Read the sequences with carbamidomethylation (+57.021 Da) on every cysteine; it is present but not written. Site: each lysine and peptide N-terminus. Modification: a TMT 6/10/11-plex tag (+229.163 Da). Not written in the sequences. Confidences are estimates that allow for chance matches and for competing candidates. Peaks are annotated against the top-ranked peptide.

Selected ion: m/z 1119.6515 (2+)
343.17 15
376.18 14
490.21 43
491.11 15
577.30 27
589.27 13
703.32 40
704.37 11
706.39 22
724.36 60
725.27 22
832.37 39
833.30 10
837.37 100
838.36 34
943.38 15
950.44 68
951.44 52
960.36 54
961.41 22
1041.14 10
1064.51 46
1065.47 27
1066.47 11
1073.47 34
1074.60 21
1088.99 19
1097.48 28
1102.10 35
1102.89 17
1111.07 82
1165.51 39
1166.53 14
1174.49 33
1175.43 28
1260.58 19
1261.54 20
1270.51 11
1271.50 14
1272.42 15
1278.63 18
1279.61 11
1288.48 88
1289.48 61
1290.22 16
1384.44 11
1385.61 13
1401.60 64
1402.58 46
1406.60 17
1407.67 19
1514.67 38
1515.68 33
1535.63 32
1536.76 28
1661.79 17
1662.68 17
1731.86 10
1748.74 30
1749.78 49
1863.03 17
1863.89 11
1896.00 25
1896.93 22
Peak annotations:
343.17 → b1
376.18 → y1
490.21 → y2 or b2
577.30 → b3
589.27 → y3
703.32 → y4
704.37 → y4 M+1
706.39 → b4-H2O
724.36 → b4
725.27 → b4 M+1
832.37 → y5
833.30 → y5 M+1
837.37 → b5
838.36 → b5 M+1
943.38 → y6-NH3
950.44 → b6
951.44 → b6 M+1
960.36 → y6
961.41 → y6 M+1
1064.51 → b7
1065.47 → b7 M+1
1073.47 → y7
1074.60 → y7 M+1
1165.51 → b8
1166.53 → b8 M+1
1174.49 → y8
1175.43 → y8 M+1
1260.58 → b9-H2O
1261.54 → b9-NH3
1270.51 → y9-H2O
1271.50 → y9-NH3
1278.63 → b9
1279.61 → b9 M+1
1288.48 → y9
1289.48 → y9 M+1
1401.60 → y10
1402.58 → y10 M+1
1406.60 → b10
1407.67 → b10 M+1
1514.67 → y11
1515.68 → y11 M+1
1535.63 → b11
1536.76 → b11 M+1
1661.79 → y12
1662.68 → y12 M+1
1731.86 → b13-NH3 or y13-NH3
1748.74 → y13
1896.00 → y14
1896.93 → y14 M+1
Peptide call: IFSFLLNTLQENVNK
Chance of being right: 99%
Molecular formula: C98[13C]8H170N22[15N]2O28
Calculated monoisotopic mass: 2237.2825 Da
Precursor error: +2.6 ppm
Share of listed intensity explained: 82%
Bond coverage: 13 of 14
Source protein: Exportin-5 (XPO5, Q9HAV4)
Precursor neutral mass: 2237.288 Da

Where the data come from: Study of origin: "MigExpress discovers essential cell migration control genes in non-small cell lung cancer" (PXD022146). The analysed material came from Homo sapiens. Proteolysis: trypsin. Instrument and fragmentation method: Orbitrap Fusion Lumos, CID. Fragment masses are of low resolution, good to about 0.5 m/z.